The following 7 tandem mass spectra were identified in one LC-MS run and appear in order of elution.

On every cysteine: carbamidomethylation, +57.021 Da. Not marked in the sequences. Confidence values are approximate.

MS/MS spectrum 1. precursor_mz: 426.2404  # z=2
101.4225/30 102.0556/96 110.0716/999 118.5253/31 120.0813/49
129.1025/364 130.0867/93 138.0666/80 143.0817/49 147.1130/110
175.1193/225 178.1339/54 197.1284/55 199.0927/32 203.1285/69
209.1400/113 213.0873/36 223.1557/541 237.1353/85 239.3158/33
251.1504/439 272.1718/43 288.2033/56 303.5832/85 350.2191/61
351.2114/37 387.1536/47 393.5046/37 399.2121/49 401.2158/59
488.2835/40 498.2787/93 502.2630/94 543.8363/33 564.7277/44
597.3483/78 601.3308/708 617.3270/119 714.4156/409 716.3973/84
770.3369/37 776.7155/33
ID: HLVTPER (99%)
Labelled peaks:
ion	m/z
y1	175.1193
y3	401.2158
y4	502.2630
y5	601.3308
y6	714.4156
b2	251.1504
b3	350.2191
a2	223.1557
imm. E	102.0556
imm. H	110.0716

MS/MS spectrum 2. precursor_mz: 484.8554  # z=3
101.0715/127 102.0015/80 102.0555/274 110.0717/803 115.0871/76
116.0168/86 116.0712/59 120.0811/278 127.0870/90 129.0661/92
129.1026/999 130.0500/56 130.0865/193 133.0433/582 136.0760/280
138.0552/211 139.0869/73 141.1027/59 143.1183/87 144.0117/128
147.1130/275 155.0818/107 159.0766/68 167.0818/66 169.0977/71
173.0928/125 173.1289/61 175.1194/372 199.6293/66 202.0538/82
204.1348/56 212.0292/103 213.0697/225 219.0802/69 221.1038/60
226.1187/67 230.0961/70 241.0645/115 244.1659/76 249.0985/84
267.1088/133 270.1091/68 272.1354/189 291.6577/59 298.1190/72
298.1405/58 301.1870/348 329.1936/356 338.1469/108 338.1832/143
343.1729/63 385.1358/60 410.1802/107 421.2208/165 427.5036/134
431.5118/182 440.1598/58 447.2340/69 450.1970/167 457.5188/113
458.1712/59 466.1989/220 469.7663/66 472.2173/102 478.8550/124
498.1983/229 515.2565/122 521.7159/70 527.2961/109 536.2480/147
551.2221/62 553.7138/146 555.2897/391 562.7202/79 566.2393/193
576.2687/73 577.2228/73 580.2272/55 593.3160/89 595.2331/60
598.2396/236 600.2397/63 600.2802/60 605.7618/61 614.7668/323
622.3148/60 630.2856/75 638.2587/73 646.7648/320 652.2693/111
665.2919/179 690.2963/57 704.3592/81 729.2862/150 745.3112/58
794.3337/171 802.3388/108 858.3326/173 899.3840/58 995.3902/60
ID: CPAEHEEDM(+15.99)YR (99%)
Labelled peaks:
ion	m/z
y1	175.1194
y2	338.1832
y4	600.2397
y5	729.2862
y6	858.3326
y7	995.3902
y7++	498.1983
y8++	562.7202
y9++	598.2396
y10++	646.7648
y10+++	431.5118
b4	458.1712
b5	595.2331
b5++	298.1190
y3-CH4SO	421.2208
y4-CH4SO	536.2480
y5-CH4SO	665.2919
y6-CH4SO	794.3337
y7-CH4SO++	466.1989
y8-H2O++	553.7138
y9-CH4SO++	566.2393
y10-CH4SO++	614.7668
y10-NH3++	638.2587
b4-H2O	440.1598
b5-H2O	577.2228
a1	133.0433
a2	230.0961
p-H2O+++	478.8550
int PAE	298.1405
int AEH	338.1469
imm. E	102.0555
imm. H	110.0717
imm. Y	136.0760

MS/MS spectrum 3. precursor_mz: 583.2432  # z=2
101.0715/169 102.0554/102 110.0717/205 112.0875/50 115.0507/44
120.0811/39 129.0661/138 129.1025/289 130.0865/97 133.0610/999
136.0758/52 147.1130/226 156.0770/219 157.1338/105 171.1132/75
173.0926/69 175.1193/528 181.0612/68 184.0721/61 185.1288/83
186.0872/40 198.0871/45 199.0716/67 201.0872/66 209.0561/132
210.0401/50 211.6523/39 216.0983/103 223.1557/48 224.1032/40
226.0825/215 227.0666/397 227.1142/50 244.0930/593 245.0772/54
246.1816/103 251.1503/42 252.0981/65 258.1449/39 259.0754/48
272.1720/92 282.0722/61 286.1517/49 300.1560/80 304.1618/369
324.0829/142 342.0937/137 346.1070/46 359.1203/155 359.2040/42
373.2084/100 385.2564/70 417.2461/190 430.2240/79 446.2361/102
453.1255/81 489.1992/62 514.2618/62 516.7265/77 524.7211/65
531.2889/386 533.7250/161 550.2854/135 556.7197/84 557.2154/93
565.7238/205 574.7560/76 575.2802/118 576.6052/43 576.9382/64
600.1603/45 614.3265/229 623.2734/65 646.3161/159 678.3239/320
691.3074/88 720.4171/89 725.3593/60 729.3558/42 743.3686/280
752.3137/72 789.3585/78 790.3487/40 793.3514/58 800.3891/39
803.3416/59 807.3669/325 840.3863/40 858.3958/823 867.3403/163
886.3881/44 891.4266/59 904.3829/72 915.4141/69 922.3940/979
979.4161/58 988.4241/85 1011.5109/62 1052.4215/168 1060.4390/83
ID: DQDEM(+15.99)NLER (99%)
Labelled peaks:
ion	m/z
y1	175.1193
y2	304.1618
y3	417.2461
y4	531.2889
y5	678.3239
y6	807.3669
y7	922.3940
b2	244.0930
b3	359.1203
y2-H2O	286.1517
y4-NH3	514.2618
y5-CH4SO	614.3265
y6-CH4SO	743.3686
y6-H2O	789.3585
y7-CH4SO	858.3958
y7-H2O	904.3829
y8-H2O++	516.7265
b2-H2O	226.0825
b2-NH3	227.0666
b3-NH3	342.0937
a2	216.0983
imm. Q	101.0715
imm. E	102.0554
imm. R-NH3	112.0875

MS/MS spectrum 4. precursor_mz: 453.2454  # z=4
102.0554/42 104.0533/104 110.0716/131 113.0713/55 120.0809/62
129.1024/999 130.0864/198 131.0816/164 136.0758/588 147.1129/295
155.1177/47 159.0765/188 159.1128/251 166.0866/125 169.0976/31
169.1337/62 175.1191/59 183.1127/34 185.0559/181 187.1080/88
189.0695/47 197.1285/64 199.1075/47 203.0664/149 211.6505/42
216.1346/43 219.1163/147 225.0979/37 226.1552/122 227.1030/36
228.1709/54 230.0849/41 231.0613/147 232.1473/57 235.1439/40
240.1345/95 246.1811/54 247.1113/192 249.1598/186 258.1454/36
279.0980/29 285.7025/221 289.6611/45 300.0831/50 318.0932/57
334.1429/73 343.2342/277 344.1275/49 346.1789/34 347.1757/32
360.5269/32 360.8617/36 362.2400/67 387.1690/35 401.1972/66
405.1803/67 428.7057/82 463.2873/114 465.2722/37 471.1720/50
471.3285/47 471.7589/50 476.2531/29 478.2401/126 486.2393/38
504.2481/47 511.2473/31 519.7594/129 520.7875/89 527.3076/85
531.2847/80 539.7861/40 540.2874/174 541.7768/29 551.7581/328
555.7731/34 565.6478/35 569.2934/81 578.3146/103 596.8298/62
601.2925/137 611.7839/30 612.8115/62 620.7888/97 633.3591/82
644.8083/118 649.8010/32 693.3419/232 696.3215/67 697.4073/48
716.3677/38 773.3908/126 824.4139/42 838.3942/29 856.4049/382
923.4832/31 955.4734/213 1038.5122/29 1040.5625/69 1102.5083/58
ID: DDSVKPKPEEDVKPVK (99%)
Labelled peaks:
ion	m/z
y1	147.1129
y2	246.1811
y3	343.2342
y4	471.3285
y5++	285.7025
y9	1040.5625
y9++	520.7875
y11++	633.3591
y12++	697.4073
y12+++	465.2722
y14+++	527.3076
y15+++	565.6478
b2	231.0613
b3	318.0932
b11++	620.7888
y1-H2O	129.1024
y1-NH3	130.0864
y2-H2O	228.1709
b3-H2O	300.0831
b11-H2O++	611.7839
a2	203.0664
imm. E	102.0554
Probable co-eluting peptide: ASVM(+15.99)VYDDTSKK, charge 3, m/z 453.89; its peaks: b2 159.0765, b3 258.1454, y3 362.2400, b4 405.1803, y4 463.2873, b5 504.2481, y5 578.3146, y6 693.3419, y7 856.4049, y8 955.4734, y9 1102.5083

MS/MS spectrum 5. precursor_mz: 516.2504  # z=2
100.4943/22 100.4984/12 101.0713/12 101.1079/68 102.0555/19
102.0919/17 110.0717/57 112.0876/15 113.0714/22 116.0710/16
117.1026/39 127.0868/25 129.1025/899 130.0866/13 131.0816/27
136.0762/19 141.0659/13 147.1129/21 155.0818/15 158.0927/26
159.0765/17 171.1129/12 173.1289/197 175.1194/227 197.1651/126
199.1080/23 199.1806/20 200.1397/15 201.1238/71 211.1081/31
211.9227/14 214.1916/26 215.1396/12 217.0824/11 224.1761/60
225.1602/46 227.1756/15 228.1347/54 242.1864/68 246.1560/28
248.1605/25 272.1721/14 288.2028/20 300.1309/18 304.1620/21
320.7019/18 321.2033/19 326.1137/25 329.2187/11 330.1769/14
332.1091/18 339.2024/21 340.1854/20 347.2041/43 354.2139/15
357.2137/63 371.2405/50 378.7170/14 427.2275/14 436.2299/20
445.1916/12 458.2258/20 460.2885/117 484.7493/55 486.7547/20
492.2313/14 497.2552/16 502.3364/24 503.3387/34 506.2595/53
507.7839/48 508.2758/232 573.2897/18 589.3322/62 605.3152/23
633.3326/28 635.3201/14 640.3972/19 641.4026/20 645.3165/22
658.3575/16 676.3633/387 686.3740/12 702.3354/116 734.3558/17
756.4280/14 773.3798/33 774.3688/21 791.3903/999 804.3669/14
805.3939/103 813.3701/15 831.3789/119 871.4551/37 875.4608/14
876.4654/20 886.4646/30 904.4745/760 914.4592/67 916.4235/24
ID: SLEGGGCPVR (90%)
Labelled peaks:
ion	m/z
y1	175.1194
y3	371.2405
y6	645.3165
y7	702.3354
y8	831.3789
b2	201.1238
y1-NH3	158.0927
y3-NH3	354.2139
y8-H2O	813.3701
a2	173.1289
imm. E	102.0555
imm. R-NH3	112.0876
Probable co-eluting peptide: KLDSELTAR, charge 2, m/z 516.79; its peaks: b2 242.1864, y2 246.1560, y3 347.2041, b3 357.2137, y4 460.2885, b5 573.2897, y5 589.3322, y6 676.3633, b6 686.3740, y7 791.3903, y8 904.4745

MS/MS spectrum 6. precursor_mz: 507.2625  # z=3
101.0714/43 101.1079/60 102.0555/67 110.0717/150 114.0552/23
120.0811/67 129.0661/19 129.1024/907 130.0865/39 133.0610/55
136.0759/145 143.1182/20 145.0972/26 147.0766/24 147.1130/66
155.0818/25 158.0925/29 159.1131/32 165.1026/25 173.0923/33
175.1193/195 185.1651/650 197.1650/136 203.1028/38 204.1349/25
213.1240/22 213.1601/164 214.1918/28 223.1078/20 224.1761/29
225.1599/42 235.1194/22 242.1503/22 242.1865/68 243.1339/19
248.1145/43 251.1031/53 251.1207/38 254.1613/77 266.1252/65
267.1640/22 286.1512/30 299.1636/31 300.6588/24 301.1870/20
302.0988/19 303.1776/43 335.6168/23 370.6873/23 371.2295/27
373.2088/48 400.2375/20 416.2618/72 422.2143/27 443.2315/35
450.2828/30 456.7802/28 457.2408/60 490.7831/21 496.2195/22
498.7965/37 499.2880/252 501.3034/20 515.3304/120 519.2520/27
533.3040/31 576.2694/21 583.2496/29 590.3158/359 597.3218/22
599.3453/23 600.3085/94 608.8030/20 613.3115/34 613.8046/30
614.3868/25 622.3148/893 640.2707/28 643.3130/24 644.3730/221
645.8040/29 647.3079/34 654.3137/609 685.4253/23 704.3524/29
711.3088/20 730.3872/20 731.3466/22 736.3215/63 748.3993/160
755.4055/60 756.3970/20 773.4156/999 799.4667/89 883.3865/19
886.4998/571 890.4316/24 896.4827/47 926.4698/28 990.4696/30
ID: VIPRPVM(+15.99)AGSSSM(+15.99)R (90%)
Labelled peaks:
ion	m/z
y1	175.1193
y4	496.2195
y5	583.2496
y6	640.2707
y7	711.3088
y12++	654.3137
b2	213.1601
y1-NH3	158.0925
y5-CH4SO	519.2520
y7-CH4SO	647.3079
y10-CH4SO	990.4696
y12-CH4SO++	622.3148
y12-NH3++	645.8040
a2	185.1651
Probable co-eluting peptide: KIEEVIQR, charge 2, m/z 507.80; its peaks: b2 242.1865, y2 303.1776, b3 371.2295, y3 416.2618, y4 515.3304, y5 644.3730, y6 773.4156, y7 886.4998

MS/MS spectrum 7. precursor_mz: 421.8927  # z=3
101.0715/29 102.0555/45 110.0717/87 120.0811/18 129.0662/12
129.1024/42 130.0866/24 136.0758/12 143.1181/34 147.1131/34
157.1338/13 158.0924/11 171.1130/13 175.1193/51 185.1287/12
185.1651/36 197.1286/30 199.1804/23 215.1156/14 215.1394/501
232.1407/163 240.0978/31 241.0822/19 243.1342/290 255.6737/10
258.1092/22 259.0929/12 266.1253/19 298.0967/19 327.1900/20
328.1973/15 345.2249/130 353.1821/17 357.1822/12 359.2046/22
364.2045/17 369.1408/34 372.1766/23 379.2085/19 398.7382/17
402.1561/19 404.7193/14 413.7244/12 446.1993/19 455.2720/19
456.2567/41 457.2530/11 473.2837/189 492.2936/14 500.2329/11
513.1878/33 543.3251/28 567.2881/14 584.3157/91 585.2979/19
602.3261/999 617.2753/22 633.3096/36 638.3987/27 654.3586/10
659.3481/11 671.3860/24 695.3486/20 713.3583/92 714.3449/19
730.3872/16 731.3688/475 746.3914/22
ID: HCSQLGAHLLK (90%)
Labelled peaks:
ion	m/z
y1	147.1131
y4++	255.6737
y6	638.3987
b2	298.0967
b4	513.1878
b8++	446.1993
y1-H2O	129.1024
y1-NH3	130.0866
imm. Q	101.0715
imm. H	110.0717

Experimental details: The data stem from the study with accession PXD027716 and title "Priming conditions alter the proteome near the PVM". Origin (species): Mus musculus. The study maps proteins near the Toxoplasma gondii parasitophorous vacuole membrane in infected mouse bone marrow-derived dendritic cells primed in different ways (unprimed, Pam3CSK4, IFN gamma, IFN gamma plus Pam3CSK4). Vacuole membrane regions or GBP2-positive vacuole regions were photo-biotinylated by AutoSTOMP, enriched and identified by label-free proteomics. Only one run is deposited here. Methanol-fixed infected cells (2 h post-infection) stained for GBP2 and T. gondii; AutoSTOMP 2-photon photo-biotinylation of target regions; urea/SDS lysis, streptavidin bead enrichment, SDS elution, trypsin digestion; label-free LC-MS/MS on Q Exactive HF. Recorded for this sample: strain: T. gondii ME49 expressing GFP and luciferase; material: bone marrow-derived dendritic cells; treatment: Toxoplasma gondii infection; time: 2 h post-infection. The enzyme used for digestion was trypsin. Acquisition: HCD on Q Exactive HF.